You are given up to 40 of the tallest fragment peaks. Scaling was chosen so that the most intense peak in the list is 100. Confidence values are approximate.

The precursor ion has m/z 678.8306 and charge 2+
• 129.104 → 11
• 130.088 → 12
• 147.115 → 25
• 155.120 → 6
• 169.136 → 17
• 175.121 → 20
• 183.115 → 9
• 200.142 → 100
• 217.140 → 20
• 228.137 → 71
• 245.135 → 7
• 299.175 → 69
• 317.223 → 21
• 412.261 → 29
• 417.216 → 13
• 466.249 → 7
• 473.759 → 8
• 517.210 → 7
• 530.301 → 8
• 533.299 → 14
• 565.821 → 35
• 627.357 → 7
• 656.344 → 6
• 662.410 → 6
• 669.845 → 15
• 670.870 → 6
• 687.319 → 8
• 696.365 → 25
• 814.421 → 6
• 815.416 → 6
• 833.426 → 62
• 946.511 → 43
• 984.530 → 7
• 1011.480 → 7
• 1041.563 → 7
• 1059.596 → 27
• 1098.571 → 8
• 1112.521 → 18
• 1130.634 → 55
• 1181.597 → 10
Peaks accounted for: y(1) at 147.115, y(9) at 1011.480, y(10) at 1112.521, b(2) at 245.135, y(1)-NH3 at 130.088, a(2) at 217.140
Best match: LMTGDSLEFTDK 0.90
Formula: C58H93N13O22S | Share of listed intensity explained: 11% | Bond coverage: 3 of 11 | Precursor neutral mass: 1355.647 Da

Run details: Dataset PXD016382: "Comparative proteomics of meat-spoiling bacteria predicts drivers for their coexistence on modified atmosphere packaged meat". Recorded for this sample: material: bacterial cells; medium: meat simulation medium; time: exponential growth phase. enzyme=trypsin. Fragment spectra were generated by HCD and measured on Q Exactive HF-X.